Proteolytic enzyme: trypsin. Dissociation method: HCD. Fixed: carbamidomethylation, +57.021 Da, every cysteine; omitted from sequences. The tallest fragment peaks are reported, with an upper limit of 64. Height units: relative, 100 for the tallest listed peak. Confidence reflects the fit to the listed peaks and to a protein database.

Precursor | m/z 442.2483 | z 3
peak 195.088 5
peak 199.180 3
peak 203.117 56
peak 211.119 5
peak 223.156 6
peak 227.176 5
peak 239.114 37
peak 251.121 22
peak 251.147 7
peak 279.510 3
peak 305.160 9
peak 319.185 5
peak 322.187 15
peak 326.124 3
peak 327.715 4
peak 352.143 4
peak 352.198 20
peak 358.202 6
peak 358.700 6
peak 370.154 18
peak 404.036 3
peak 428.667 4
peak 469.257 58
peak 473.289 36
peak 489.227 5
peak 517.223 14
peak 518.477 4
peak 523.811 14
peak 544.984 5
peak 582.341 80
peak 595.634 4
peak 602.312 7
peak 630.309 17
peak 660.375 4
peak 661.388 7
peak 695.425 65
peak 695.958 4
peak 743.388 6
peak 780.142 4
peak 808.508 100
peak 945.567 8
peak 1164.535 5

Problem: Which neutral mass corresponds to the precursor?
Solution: By the relation M = (m/z − 1.00728) × 3, M is 1323.723 Da.

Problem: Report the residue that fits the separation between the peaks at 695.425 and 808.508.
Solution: Gap: 113.083 | Match: leucine or isoleucine (L/I) | Residue mass: 113.084

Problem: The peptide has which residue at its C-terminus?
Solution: Arginine (R).

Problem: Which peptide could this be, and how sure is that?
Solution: FMTHLILFFR
Reliability: 99%

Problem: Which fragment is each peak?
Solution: 322.187 = y2; 469.257 = y3; 582.341 = y4; 695.425 = y5; 808.508 = y6; 945.567 = y7; 473.289 = y7²⁺; 523.811 = y8²⁺; 517.223 = b4; 630.309 = b5; 743.388 = b6; 305.160 = y2-NH3; 251.121 = a2; 489.227 = a4; 602.312 = a5; 199.180 = LI-CO internal; 211.119 = TH-CO internal; 227.176 = LI internal; 239.114 = TH internal; 352.143 = MTH-H2O internal; 352.198 = THL internal; 370.154 = MTH internal